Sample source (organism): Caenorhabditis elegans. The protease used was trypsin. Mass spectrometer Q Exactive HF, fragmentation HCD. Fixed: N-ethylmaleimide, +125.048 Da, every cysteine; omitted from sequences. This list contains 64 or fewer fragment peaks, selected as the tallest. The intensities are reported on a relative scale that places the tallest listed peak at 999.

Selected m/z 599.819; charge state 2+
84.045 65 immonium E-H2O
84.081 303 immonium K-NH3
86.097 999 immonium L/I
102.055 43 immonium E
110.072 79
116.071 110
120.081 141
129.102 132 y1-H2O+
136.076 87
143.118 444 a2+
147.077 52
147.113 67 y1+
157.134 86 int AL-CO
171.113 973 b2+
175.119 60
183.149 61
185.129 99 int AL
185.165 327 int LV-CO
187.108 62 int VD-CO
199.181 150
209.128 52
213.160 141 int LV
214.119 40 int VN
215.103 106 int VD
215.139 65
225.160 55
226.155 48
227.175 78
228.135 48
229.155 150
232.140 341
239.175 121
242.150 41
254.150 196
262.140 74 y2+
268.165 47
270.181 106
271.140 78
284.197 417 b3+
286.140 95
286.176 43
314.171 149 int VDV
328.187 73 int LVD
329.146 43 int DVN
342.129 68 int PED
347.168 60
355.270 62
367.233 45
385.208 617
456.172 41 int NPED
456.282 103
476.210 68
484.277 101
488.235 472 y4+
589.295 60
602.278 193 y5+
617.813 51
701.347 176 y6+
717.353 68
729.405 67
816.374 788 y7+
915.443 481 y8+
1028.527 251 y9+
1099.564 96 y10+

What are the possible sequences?
1. VALVDVNPEDK, probability 0.99